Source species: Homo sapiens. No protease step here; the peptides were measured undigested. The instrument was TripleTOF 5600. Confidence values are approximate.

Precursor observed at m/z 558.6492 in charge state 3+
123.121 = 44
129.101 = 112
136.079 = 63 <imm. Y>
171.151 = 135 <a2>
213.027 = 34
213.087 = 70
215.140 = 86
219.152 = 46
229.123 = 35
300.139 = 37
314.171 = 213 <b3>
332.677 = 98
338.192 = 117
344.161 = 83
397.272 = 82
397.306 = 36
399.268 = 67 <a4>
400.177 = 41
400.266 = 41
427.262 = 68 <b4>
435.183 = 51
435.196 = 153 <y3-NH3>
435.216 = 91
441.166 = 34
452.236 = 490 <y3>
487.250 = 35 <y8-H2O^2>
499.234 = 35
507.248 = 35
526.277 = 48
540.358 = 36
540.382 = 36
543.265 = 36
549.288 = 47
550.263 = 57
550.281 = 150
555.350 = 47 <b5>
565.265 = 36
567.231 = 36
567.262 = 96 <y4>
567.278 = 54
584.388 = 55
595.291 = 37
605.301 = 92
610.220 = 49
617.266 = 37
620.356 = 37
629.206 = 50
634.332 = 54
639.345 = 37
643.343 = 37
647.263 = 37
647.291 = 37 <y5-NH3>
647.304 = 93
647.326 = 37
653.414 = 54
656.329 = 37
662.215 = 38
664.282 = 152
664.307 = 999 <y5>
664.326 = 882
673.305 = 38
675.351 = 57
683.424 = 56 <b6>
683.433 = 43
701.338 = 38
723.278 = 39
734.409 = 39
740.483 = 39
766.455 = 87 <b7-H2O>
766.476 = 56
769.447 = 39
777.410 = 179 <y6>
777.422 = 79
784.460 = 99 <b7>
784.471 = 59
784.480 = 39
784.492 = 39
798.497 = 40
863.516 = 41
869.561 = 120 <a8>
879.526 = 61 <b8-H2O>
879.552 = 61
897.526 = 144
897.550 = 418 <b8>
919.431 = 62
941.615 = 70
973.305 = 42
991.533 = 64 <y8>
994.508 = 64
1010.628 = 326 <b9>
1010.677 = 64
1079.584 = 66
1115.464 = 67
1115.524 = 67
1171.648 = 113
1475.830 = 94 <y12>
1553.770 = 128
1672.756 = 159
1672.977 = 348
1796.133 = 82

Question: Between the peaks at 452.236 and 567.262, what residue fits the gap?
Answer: The two peaks differ by 115.026; this matches aspartate (D), residue mass 115.027.

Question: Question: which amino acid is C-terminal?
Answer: Asparagine [N].

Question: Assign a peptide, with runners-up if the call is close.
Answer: VVDLKQTIIPDYRN 0.99

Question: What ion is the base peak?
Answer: The ion observed at m/z 664.307 is y5. It represents the last 5 residues (PDYRN), charge 1+.

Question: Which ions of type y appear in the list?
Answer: y3, y4, y5, y6, y8 and y12.

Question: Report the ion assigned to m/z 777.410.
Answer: m/z 777.410 is y6: the last 6 residues (IPDYRN), charge 1+.

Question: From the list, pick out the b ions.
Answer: b3, b4, b5, b6, b7, b8 and b9.